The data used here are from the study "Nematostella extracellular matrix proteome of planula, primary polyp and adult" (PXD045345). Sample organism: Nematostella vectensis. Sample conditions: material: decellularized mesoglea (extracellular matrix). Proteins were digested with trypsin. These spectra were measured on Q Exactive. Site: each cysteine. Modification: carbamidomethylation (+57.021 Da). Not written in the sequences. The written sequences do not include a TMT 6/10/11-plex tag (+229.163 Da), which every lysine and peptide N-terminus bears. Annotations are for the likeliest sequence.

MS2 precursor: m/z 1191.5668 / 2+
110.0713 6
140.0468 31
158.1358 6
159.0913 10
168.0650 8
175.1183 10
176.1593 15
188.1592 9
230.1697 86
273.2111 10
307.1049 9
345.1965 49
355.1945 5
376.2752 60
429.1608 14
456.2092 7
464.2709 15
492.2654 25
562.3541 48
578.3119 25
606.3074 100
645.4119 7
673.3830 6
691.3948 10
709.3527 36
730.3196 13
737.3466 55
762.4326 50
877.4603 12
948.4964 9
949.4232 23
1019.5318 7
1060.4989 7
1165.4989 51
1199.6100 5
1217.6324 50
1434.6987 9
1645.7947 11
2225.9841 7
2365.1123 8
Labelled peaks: {"159.0913": "immonium W", "230.1697": "whole tag", "345.1965": "b1", "376.2752": "y1", "429.1608": "internal PDTD", "456.2092": "internal PTAAD", "464.2709": "a2", "492.2654": "b2", "562.3541": "y2", "578.3119": "a3", "606.3074": "b3", "673.3830": "y3-H2O", "691.3948": "y3", "709.3527": "a4", "737.3466": "b4", "762.4326": "y4", "877.4603": "y5", "948.4964": "y6", "949.4232": "b6", "1019.5318": "y7", "1165.4989": "b8", "1217.6324": "y9", "1645.7947": "y13"}
Ranked matches:
#1 DFNMPDTDPTAADAEWK (99%)
Modified residues: only the fixed ones | Molecular formula: C99[13C]8H158N22[15N]2O35S | Error: -2.5 ppm | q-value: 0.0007 | Source protein: Calponin-homology (CH) domain-containing protein (NEMVEDRAFT_v1g239614, A7RNL3) | Species: Nematostella vectensis | Peptide ends: one end was not made by the enzyme